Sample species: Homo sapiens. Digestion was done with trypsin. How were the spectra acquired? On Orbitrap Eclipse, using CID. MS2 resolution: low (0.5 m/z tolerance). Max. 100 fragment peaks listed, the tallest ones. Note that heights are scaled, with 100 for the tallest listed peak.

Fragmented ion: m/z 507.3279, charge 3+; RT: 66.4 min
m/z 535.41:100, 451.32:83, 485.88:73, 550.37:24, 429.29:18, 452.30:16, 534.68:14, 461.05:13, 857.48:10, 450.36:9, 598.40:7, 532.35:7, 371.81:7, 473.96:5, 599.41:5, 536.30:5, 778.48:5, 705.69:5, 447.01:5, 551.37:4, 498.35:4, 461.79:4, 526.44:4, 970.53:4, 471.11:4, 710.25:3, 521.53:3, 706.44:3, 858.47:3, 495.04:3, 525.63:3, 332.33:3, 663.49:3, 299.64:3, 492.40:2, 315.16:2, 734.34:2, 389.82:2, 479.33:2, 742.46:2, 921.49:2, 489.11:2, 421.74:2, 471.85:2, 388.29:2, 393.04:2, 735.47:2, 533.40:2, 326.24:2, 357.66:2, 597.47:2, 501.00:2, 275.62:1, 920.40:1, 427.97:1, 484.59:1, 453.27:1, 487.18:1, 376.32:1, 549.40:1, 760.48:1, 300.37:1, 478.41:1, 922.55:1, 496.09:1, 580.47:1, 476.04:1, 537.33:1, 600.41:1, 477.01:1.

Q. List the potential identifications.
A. [TMTpro]-VQPLDLVK[TMTpro] - very high, 98%

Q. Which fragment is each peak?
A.
* 451.32 = y1
* 550.37 = y2
* 663.49 = y3
* 332.33 = y3++
* 778.48 = y4
* 495.04 = y6++
* 371.81 = b4++
* 857.48 = b5
* 429.29 = b5++
* 970.53 = b6
* 485.88 = b6++
* 535.41 = b7++
* 526.44 = b7-H2O++
* 452.30 = y1 isotope
* 551.37 = y2 isotope
* 858.47 = b5 isotope

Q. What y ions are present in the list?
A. y1, y2, y3, y4 and y6.

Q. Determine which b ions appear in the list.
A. b4, b5, b6 and b7.